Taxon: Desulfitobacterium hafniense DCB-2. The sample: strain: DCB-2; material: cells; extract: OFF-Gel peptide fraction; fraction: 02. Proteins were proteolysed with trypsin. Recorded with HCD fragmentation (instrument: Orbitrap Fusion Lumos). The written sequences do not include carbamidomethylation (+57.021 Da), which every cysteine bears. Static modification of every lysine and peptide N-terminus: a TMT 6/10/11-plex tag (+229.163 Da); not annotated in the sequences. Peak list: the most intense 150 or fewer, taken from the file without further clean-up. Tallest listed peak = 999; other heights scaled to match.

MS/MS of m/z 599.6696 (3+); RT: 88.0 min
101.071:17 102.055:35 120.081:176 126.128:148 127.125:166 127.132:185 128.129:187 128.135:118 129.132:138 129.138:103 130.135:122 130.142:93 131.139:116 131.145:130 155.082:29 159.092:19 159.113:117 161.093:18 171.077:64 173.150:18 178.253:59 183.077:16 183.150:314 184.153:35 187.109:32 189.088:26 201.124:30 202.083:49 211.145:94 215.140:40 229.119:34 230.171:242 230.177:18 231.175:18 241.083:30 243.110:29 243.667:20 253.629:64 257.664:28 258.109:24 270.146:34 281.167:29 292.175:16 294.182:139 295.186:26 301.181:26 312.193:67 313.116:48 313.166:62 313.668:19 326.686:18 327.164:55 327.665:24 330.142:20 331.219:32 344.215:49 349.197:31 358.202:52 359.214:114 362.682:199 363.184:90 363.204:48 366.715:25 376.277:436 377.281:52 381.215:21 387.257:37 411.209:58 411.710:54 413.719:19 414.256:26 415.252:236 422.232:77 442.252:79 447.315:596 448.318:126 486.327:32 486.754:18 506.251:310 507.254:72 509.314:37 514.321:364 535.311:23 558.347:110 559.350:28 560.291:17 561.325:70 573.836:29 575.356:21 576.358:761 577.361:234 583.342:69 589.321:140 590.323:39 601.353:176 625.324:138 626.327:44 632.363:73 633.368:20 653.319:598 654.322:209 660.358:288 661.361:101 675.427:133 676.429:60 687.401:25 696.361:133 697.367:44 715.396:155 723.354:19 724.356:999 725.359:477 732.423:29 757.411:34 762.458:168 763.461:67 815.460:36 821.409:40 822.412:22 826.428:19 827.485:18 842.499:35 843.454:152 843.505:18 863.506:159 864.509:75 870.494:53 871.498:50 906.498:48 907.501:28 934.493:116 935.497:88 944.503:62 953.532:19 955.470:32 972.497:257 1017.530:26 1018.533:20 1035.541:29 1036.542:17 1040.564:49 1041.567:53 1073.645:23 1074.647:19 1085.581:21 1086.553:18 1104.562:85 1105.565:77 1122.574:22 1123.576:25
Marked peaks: 724.356 (b4) | 576.358 (y3) | 653.319 (b3) | 447.315 (y2) | 725.359 (b4 isotope) | 376.277 (y1) | 183.150 (int(PI-CO)) | 506.251 (b2) | 660.358 (b4-CH4SO) | 230.171 (tag ion) | 577.361 (y3 isotope) | 654.322 (b3 isotope) | 128.129 (reporter) | 127.132 (reporter) | 120.081 (imm(F)) | 762.458 (y5) | 127.125 (reporter) | 863.506 (y6) | 126.128 (reporter) | 589.321 (b3-CH4SO) | 294.182 (int(PIT-H2O)) | 129.132 (reporter) | 625.324 (a3) | 696.361 (a4) | 675.427 (y4) | 131.145 (reporter) | 448.318 (y2 isotope) | 130.135 (reporter) | 128.135 (reporter) | 159.113 (int(SV-CO)) | 934.493 (b6) | 131.139 (reporter) | 359.214 (b1) | 558.347 (y3-H2O) | 129.138 (reporter) | 661.361 (b4-CH4SO isotope) | 211.145 (int(PI)) | 130.142 (reporter) | 935.497 (b6 isotope) | 1104.562 (b8-H2O) | 442.252 (b2-CH4SO) | 1105.565 (b8-H2O isotope) | 864.509 (y6 isotope) | 507.254 (b2 isotope) | 312.193 (int(PIT)) | 763.461 (y5 isotope) | 171.077 (int(TS-H2O)) | 676.429 (y4 isotope) | 870.494 (b6-CH4SO) | 377.281 (y1 isotope) | 871.498 (b6-CH4SO isotope) | 906.498 (a6) | 626.327 (a3 isotope) | 697.367 (a4 isotope) | 821.409 (b5) | 215.140 (int(IT)) | 590.323 (b3-CH4SO isotope) | 102.055 (imm(E)) | 184.153 (int(PI-CO) isotope) | 757.411 (b5-CH4SO) | 229.119 (int(VE)) | 331.219 (a1) | 187.109 (int(SV)) | 201.124 (int(VE-CO)) | 1035.541 (b7) | 559.350 (y3-H2O isotope) | 907.501 (a6 isotope) | 1017.530 (b7-H2O) | 295.186 (int(PIT-H2O) isotope) | 189.088 (int(TS)) | 1123.576 (b8 isotope) | 1073.645 (y8) | 1122.574 (b8) | 822.412 (b5 isotope) | 1018.533 (b7-H2O isotope) | 1074.647 (y8 isotope) | 231.175 (tag ion isotope) | 161.093 (int(TS-CO)) | 1036.542 (b7 isotope)
Potential peptides:
1) EM(+15.99)FAPITSVEAK, 0.99
Mods: oxidation on M2 | Elemental formula: C75[13C]8H135N15[15N]2O24S | Error: +4.1 ppm | Share of listed intensity explained: 74% | Precursor neutral mass: 1795.987 Da | Residues the ladder does not order: none